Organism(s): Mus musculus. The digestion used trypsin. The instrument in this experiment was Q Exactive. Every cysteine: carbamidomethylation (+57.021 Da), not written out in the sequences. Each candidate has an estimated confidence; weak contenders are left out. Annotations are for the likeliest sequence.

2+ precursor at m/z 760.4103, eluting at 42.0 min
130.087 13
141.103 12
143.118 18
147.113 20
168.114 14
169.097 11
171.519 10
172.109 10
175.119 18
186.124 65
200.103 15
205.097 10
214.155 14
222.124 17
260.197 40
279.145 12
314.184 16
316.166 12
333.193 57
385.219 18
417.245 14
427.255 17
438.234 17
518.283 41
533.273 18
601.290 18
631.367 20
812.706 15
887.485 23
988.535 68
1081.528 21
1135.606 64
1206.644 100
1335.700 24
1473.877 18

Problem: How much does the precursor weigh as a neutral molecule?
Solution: M = (m/z − 1.00728) × 2 = 1518.806 Da.

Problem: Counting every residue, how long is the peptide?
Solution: Residue count: 13.

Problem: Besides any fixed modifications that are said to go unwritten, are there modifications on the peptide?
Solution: Negative.

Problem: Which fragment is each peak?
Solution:
- 147.113: y1 +K
- 260.197: y2 +L
- 518.283: y4 +EE
- 631.367: y5 +I
- 887.485: y7 +QQ
- 988.535: y8 +T
- 1135.606: y9 +F
- 1206.644: y10 +A
- 186.124: b2 +GK
- 314.184: b3 +Q
- 385.219: b4 +A
- 130.087: y1-NH3
- 168.114: b2-H2O
- 169.097: b2-NH3
- 172.109: internal-QA-CO
- 200.103: internal-QA

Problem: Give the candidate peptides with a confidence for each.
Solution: GKQAFTQQIEELK
Match confidence: very high, 99%

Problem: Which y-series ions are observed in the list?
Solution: y1, y2, y4, y5, y7, y8, y9 and y10.

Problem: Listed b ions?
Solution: b2, b3 and b4.

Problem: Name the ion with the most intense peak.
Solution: The peak at m/z 1206.644 is y10: the last 10 residues (AFTQQIEELK), charge 1+.